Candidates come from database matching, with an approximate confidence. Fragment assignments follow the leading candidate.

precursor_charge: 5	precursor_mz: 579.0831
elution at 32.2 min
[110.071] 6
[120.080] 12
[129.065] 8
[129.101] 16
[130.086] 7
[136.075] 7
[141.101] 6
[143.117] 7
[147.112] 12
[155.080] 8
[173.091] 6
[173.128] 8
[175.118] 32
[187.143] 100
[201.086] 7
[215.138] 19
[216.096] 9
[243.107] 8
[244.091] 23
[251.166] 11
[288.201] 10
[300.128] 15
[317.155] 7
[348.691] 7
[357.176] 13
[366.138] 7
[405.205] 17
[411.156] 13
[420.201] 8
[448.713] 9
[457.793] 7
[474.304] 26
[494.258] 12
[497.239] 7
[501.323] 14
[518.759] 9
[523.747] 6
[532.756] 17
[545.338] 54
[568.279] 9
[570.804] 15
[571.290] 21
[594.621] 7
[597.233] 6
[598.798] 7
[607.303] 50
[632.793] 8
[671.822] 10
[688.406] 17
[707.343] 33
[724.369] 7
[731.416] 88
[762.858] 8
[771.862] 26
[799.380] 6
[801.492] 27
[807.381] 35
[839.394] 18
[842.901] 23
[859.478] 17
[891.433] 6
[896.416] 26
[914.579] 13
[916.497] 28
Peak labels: y1 175.12, y4 501.32, y4++ 251.17, y8++ 494.26, y10++ 607.30, y10+++ 405.21, y11++ 671.82, y12++ 707.34, y13++ 771.86, y14++ 807.38, y15++ 842.90, y16++ 891.43, y16+++ 594.62, b2 215.14, y13-H2O++ 762.86, a2 187.14, internal-GP 155.08, internal-AE-CO 173.09, internal-AE 201.09, internal-ALDG 357.18, immonium H 110.07, immonium F 120.08
Candidates, best first:
* TLPNGRDALDGPAAEAEPEHSFDGLRR [90%]
Cleavages seen: 11 of 26
Protein: Plectin (PLEC, Q15149)
Position in protein: 2762-2788

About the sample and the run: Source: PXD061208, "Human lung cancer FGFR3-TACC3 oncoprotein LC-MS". The analysed material came from Homo sapiens. Proteolytic enzyme: trypsin. Setup: Orbitrap Exploris 480, HCD.